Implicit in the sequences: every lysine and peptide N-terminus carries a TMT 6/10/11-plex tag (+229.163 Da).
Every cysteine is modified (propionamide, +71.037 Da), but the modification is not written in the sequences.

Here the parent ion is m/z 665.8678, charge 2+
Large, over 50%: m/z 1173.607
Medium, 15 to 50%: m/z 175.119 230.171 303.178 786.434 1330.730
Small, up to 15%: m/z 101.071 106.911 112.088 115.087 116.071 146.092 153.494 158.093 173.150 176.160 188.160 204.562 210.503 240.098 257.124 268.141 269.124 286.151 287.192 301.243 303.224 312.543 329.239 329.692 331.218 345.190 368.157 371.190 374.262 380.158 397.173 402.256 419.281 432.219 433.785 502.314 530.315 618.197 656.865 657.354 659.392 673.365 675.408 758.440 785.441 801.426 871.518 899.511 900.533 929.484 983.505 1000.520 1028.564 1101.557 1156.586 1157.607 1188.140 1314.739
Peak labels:
1330.730	p
230.171	tag ion
175.119	y1
303.178	y2
786.434	b5
530.315	b3
1000.520	y8
331.218	b1
402.256	b2
101.071	Q immonium
1028.564	b7
303.224	a1
899.511	b6
286.151	y2-NH3
158.093	y1-NH3
657.354	p-NH3^2
673.365	y5
432.219	y3
929.484	y7
758.440	a5
801.426	y6
656.865	p-H2O^2
374.262	a2
112.088	R-NH3 immonium
871.518	a6
Ranking:
- TAQQQLEQR | 0.99
Precursor error: +0.5 ppm | Bonds covered: 8 of 8 | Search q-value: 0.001 | Taxon: Mus musculus

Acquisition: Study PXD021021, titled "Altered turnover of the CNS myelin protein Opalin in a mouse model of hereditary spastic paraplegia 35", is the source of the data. organism=Mus musculus. Conditions of this sample: material: brain myelin; mixed conditions: wild type and FA2H knockout at 6, 13 and 17 months. Digestion protease: trypsin. Measurements were performed with LTQ Orbitrap Velos as the instrument. Where isotope peaks gave a fragment's charge, it was converted to its singly charged m/z.